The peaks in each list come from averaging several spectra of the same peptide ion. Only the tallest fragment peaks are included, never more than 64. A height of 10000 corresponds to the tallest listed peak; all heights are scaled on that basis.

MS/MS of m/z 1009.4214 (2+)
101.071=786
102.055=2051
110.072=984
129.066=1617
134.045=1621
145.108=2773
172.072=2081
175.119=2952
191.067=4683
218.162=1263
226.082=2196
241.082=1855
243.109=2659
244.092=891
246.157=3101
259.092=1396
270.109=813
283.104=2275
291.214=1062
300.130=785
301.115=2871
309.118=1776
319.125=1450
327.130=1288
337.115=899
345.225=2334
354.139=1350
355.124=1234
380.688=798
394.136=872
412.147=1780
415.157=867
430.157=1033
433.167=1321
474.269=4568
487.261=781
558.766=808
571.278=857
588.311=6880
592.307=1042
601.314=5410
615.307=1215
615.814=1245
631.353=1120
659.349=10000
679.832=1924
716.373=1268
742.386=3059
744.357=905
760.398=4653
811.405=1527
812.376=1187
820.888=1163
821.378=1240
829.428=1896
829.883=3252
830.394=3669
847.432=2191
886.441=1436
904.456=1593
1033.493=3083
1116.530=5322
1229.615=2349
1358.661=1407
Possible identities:
  (+144.10)-TVENATSGET(+79.97)LEENGAGD | 99%
Modified residues: an iTRAQ 4-plex tag on the N-terminus and phosphorylation on T10
Formula: C74[13C]3H125N21[15N]O39P
Calculated monoisotopic mass: 2016.8283 Da
Explained intensity: 63%
Cleavages seen: 13 of 17
From protein: Proliferation-associated protein 2G4 (Pa2g4, P50580)
Order not shown by the fragments: T10-E13, G15-A16
Fragment annotation:
m/z 134.045: y1 +D
m/z 191.067: y2 +G
m/z 319.125: y4 +GA
m/z 433.167: y5 +N
m/z 246.157: b1 +(+144.10)-T
m/z 345.225: b2 +V
m/z 474.269: b3 +E
m/z 588.311: b4 +N
m/z 659.349: b5 +A
m/z 760.398: b6 +T
m/z 847.432: b7 +S
m/z 904.456: b8 +G
m/z 1033.493: b9 +E
m/z 244.092: y3-H2O
m/z 301.115: y4-H2O
m/z 415.157: y5-H2O
m/z 742.386: b6-H2O
m/z 886.441: b8-H2O
m/z 1116.530: b10-H3PO4
m/z 1229.615: b11-H3PO4
m/z 1358.661: b12-H3PO4
m/z 218.162: a1
m/z 631.353: a5
m/z 101.071: internal GA-CO
m/z 129.066: internal GA
m/z 172.072: internal NG
m/z 241.082: internal EE-H2O
m/z 243.109: internal NGA
m/z 259.092: internal EE
m/z 300.130: internal NGAG
m/z 430.157: internal EENG
m/z 102.055: immonium E
m/z 145.108: intact tag

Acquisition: Sample: Mus musculus. Fragmentation mode: HCD.